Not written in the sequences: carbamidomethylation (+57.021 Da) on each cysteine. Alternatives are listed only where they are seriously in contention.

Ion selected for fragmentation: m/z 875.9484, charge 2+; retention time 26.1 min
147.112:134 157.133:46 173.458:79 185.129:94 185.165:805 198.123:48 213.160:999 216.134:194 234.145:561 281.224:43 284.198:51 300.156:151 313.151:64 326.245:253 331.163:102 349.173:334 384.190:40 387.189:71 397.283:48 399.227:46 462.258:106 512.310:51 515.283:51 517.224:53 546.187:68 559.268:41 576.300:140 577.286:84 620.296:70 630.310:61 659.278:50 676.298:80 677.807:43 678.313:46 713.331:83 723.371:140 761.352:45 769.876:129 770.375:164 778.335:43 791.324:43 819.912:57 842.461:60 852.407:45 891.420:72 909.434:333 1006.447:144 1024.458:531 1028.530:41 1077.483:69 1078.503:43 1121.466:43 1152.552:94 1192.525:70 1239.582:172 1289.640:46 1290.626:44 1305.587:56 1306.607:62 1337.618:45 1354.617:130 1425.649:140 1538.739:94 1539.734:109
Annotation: y1 +K = 147.112 | y2 +S = 234.145 | y3 +D = 349.173 | y4 +I = 462.258 | y5 +N = 576.300 | y6 +F = 723.371 | y7 +E = 852.407 | y8 +G = 909.434 | y9 +N[+0.9840] = 1024.458 | y10 +K = 1152.552 | y11 +S = 1239.582 | y11++ = 620.296 | y12 +D = 1354.617 | y12++ = 677.807 | y13 +A = 1425.649 | y13++ = 713.331 | y14 +L = 1538.739 | y14++ = 769.876 | b2 +IV = 213.160 | b3 +L = 326.245 | b4 +A = 397.283 | b5 +D = 512.310 | b8 +SKN[+0.9840] = 842.461 | b10 +GE = 1028.530 | b12 +FN = 1289.640 | y2-H2O = 216.134 | y3-H2O = 331.163 | y5-NH3 = 559.268 | y8-H2O = 891.420 | y9-H2O = 1006.447 | y14-NH3++ = 761.352 | a2 = 185.165 | int(LA-CO) = 157.133 | int(LA) = 185.129 | int(VLA) = 284.198 | int(LAD) = 300.156 | int(LADS) = 387.189 | int(VLAD) = 399.227 | y12++ isotope = 678.313 | y14++ isotope = 770.375 | y14 isotope = 1539.734
Top candidate: IVLADSKN[+0.9840]GEFNIDSK [99%]
PTMs: deamidation on N8
Theoretical neutral mass: 1749.8785 Da
Mass error: +2.1 ppm
Explained intensity: 84%
Backbone bonds with an ion: 14 of 15
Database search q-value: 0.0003
Protein's organism: Fusobacterium nucleatum
Neutral mass: 1749.882 Da

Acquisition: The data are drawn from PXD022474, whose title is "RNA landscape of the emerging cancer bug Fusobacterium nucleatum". Species of origin: Fusobacterium nucleatum subsp. nucleatum ATCC 23726. Sample details: strain: ATCC 23726. Peptides were generated by digestion with trypsin. Recorded with HCD fragmentation (instrument: Orbitrap Fusion).